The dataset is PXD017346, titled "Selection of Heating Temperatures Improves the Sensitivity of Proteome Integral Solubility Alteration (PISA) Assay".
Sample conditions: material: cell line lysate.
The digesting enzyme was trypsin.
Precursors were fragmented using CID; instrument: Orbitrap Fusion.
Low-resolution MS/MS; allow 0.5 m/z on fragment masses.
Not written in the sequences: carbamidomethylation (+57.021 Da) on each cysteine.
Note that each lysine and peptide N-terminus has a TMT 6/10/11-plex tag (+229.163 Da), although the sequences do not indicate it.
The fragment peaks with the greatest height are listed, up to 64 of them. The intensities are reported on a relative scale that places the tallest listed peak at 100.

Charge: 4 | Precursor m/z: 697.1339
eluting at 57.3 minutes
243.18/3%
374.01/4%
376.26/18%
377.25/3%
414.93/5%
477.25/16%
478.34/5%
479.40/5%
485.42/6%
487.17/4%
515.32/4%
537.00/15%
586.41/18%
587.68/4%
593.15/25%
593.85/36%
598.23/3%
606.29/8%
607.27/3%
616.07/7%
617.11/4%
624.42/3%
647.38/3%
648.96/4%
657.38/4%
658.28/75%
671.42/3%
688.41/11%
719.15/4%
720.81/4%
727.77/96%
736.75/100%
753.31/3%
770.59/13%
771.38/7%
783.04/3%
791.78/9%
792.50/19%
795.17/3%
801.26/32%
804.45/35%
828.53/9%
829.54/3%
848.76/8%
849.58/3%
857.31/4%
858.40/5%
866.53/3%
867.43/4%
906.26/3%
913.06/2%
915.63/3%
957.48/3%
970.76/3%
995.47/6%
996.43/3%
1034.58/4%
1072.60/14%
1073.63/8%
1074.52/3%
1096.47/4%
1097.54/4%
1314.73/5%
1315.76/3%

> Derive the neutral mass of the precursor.
Taking the proton mass 1.00728 off the m/z and then multiplying by 4 gives 2784.506 Da.

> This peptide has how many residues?
The peptide is 19 residues long.

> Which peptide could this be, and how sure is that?
* ANPPITHLGDEPKEFSM(ox)AK, probability 0.90

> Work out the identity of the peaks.
- y1, 376.26
- y1 isotope, 377.25
- y7 2+, 658.28
- b12-H2O 2+ or b12-NH3 2+, 727.77
- b12 2+, 736.75
- b18 3+, 804.45
- y5 or y10 2+, 828.53
- y6, 957.48
- y7, 1314.73
- y7 isotope, 1315.76

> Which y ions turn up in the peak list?
y1, y6 and y7.

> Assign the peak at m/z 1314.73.
m/z 1314.73 is assigned as y7, that is, the last 7 residues (KEFSMAK), charge 1+.

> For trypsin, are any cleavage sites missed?
Missed cleavages: 1; C-terminal to K13.

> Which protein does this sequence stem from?
Supervillin (SVIL, O95425), residues 1004 to 1022.